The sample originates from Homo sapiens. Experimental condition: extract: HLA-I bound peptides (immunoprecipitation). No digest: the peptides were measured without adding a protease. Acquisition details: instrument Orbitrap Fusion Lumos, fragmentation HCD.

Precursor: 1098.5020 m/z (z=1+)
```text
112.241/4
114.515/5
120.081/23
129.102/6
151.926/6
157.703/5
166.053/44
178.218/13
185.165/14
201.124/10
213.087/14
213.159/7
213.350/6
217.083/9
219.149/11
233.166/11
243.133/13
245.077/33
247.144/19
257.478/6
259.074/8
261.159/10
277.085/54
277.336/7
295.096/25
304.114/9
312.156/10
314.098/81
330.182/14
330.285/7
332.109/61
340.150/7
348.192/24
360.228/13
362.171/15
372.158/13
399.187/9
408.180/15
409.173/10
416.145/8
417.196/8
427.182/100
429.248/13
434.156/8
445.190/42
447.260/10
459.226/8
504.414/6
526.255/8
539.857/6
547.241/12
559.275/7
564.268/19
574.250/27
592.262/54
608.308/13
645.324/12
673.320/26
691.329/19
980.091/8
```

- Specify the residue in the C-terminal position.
  Methionine (M)

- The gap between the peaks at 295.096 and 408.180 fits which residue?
  Subtraction gives 113.084, which matches the residue mass of leucine or isoleucine (L/I) (113.084).

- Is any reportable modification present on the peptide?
  Yes. The peptide carries the following: oxidation on M9.

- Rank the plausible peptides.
  DESLFVIEM(ox) - high, 99%

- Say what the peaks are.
  166.05 = y1; 295.10 = y2; 408.18 = y3; 245.08 = b2; 332.11 = b3; 445.19 = b4; 592.26 = b5; 691.33 = b6; 277.09 = y2-H2O; 427.18 = b4-H2O; 574.25 = b5-H2O; 673.32 = b6-H2O; 217.08 = a2; 304.11 = a3; 417.20 = a4; 564.27 = a5; 185.17 = int VI-CO; 201.12 = int SL; 213.16 = int VI; 219.15 = int FV-CO; 233.17 = int LF-CO; 243.13 = int IE; 247.14 = int FV; 261.16 = int LF; 330.18 = int SLF-H2O; 348.19 = int SLF; 360.23 = int LFV; 447.26 = int SLFV; 120.08 = immonium F

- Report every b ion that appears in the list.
  b2, b3, b4, b5 and b6.

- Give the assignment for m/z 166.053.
  m/z 166.053 represents y1, namely the last residue (M), charge 1+.

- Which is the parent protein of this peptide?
  Aldehyde oxidase (AOX1, Q06278), residues 881 to 889.